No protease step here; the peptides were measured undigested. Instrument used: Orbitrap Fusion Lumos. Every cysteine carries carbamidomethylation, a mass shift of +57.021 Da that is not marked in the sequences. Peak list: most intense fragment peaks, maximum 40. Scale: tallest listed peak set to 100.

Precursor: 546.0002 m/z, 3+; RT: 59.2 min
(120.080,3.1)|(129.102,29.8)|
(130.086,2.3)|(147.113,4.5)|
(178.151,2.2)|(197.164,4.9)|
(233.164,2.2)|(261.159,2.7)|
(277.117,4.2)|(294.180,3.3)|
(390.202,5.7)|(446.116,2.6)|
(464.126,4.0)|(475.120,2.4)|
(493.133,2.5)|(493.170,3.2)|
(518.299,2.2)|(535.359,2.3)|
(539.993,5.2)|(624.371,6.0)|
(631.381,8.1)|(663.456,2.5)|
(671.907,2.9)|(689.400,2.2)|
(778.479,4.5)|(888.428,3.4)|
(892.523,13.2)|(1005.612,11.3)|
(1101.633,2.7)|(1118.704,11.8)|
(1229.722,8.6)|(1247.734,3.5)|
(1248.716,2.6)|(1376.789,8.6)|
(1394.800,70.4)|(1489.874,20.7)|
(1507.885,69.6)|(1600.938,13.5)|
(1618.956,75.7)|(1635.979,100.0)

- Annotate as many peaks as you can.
  120.080,immonium F
129.102,y_1-H2O
130.086,y_1-NH3
147.113,y_1
233.164,internal LF-CO
261.159,internal LF
277.117,internal FE
294.180,y_2
390.202,internal LFE
518.299,b_4
535.359,y_4
539.993,precursor-H2O 3+
624.371,y_10 2+
631.381,b_5
663.456,y_5
671.907,b_11 2+
778.479,y_6
892.523,y_7
1005.612,y_8
1101.633,b_9
1229.722,b_10
1247.734,y_10
1376.789,y_11-H2O
1394.800,y_11
1489.874,b_12
1507.885,y_12
1635.979,precursor

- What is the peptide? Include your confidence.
  * KLFEILNDKKLFK (99%)

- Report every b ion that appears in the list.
  b4, b5, b9, b10, b11 and b12.

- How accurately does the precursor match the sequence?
  The mass error is +1.7 ppm, as the calculated m/z is 545.9993.